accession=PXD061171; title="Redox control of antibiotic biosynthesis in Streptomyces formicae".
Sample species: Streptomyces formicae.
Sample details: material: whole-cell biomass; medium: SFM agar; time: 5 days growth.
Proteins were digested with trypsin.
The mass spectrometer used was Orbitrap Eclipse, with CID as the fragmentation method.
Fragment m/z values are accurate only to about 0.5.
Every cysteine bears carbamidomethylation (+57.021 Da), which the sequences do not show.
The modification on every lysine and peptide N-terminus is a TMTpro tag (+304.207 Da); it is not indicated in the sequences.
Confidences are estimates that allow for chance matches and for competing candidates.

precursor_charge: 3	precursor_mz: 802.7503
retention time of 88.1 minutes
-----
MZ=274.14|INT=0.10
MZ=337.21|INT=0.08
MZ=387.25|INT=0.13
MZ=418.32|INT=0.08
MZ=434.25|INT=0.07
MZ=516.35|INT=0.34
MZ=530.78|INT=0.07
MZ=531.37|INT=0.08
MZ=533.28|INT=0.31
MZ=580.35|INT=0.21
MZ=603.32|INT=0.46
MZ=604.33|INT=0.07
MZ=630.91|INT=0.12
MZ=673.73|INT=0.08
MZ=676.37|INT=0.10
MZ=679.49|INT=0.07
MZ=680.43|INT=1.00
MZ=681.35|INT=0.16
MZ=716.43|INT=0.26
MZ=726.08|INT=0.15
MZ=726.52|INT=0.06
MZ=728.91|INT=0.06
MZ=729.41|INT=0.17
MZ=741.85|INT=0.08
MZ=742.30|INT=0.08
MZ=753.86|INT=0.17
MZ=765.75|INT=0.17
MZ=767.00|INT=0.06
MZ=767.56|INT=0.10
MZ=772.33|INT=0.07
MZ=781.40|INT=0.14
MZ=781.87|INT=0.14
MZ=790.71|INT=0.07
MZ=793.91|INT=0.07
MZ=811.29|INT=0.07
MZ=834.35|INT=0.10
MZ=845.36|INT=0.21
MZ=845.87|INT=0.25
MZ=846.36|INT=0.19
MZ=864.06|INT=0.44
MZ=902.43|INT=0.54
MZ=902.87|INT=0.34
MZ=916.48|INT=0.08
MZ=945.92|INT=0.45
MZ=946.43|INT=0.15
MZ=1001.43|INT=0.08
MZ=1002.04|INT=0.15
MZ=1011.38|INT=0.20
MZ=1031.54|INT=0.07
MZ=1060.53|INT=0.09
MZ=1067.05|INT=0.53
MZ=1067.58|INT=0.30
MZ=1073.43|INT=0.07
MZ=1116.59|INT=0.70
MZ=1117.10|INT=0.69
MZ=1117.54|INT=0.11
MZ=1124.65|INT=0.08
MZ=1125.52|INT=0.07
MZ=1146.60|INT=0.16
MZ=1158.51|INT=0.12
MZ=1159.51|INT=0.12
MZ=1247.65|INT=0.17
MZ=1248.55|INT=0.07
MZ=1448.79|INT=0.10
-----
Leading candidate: EVFPGPEVTDDAEISELVR, 99%
Calculated monoisotopic mass: 2405.2287 Da
Mass error: +0.2 ppm
Species: Streptomyces formicae
Precursor neutral mass: 2405.229 Da
Order not shown by the fragments: P4-E7
Fragment matches: {"274.14": "y2", "387.25": "y3", "434.25": "b1", "516.35": "y4", "530.78": "b7(2+)", "533.28": "b2", "580.35": "b8(2+)", "603.32": "y5", "604.33": "y5+i", "630.91": "b9(2+)", "673.73": "y12(2+)", "679.49": "b10-H2O(2+)", "680.43": "b3", "681.35": "b3+i", "716.43": "y6", "729.41": "y13-H2O(2+)", "772.33": "b12-H2O(2+)", "781.40": "b12(2+)", "845.36": "y7", "845.87": "b13(2+)", "864.06": "y16(2+)", "902.43": "b14(2+)", "916.48": "y8", "945.92": "b15(2+)", "1001.43": "b16-H2O(2+)", "1031.54": "y9", "1060.53": "b7", "1067.05": "b17(2+)", "1116.59": "b18(2+)", "1146.60": "y10", "1247.65": "y11", "1248.55": "y11+i"}